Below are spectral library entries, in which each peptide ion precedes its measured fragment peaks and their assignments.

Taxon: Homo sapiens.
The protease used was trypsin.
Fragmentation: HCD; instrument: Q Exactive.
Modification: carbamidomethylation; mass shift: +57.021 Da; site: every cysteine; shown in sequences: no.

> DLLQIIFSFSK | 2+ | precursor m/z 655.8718
ion 95.050: 49
ion 97.038: 132
ion 101.072: 83 (immonium Q)
ion 103.076: 80
ion 120.081: 223 (immonium F)
ion 129.102: 142 (y1-H2O)
ion 130.086: 62 (y1-NH3)
ion 131.118: 145
ion 133.085: 85
ion 136.076: 49
ion 147.113: 100 (y1)
ion 183.113: 48
ion 197.129: 60
ion 199.181: 66 (internal LL-CO)
ion 201.086: 56
ion 201.123: 999 (a2)
ion 201.142: 41
ion 214.155: 111 (internal LQ-CO)
ion 225.124: 91
ion 227.177: 92 (internal LL)
ion 227.200: 828
ion 229.118: 778 (b2)
ion 233.165: 46
ion 234.144: 285 (y2)
ion 235.108: 66 (internal FS)
ion 242.150: 360 (internal LQ)
ion 330.175: 49
ion 337.266: 40
ion 342.202: 173 (b3)
ion 355.232: 95 (internal LLQ)
ion 381.213: 154 (y3)
ion 392.759: 44
ion 409.872: 44
ion 410.972: 52
ion 468.246: 298 (y4)
ion 470.263: 76 (b4)
ion 482.043: 49
ion 523.049: 51
ion 577.384: 47
ion 597.303: 50 (y5-H2O)
ion 615.312: 303 (y5)
ion 728.399: 334 (y6)
ion 841.481: 308 (y7)
ion 952.512: 108 (y8-NH3)
ion 969.529: 107 (y8)
Confidence in the match: 99%